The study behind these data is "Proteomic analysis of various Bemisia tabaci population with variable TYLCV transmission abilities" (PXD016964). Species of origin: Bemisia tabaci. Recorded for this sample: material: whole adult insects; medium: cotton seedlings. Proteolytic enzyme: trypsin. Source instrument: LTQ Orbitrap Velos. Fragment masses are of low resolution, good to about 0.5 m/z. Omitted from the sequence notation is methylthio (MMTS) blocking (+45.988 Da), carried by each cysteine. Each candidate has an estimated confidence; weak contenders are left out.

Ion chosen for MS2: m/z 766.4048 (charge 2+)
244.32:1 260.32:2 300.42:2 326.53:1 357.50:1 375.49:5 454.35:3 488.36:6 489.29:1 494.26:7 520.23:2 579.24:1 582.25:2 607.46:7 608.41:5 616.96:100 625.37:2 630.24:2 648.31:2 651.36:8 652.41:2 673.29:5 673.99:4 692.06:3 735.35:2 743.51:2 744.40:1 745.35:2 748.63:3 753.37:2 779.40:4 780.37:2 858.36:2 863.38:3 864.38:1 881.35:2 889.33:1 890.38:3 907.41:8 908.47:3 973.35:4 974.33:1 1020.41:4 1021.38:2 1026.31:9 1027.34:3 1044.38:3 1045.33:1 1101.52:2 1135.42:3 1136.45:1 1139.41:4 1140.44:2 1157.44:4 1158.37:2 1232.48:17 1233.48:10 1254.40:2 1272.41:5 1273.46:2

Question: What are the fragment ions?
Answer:
y2: 260.32
y7(2+): 454.35
y4: 488.36
y4 isotope: 489.29
b5-H2O: 494.26
y10(2+): 616.96
y5: 651.36
y5 isotope: 652.41
y11(2+): 673.29
b7: 753.37
y6: 779.40
y6 isotope: 780.37
b8-H2O: 863.38
y7-NH3: 890.38
y7: 907.41
y7 isotope: 908.47
y8: 1020.41
y8 isotope: 1021.38
b9-H2O: 1026.31
b9: 1044.38
b9 isotope: 1045.33
y9: 1135.42
y9 isotope: 1136.45
b10-H2O: 1139.41
b10: 1157.44
b10 isotope: 1158.37
y10: 1232.48
y10 isotope: 1233.48
b11-H2O: 1254.40
b11: 1272.41
b11 isotope: 1273.46

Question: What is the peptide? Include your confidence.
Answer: EGLPDLQQYLDKL
Probability correct: 99%
Lower-ranked matches: none

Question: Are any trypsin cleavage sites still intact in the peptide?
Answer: Total missed: 1 (after K12).

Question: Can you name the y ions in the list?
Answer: y2, y4, y5, y6, y7, y8, y9, y10 and y11.

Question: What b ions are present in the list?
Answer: b7, b9, b10 and b11.

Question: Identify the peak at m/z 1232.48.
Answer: The signal at m/z 1232.48 corresponds to y10, namely the last 10 residues (PDLQQYLDKL), charge 1+.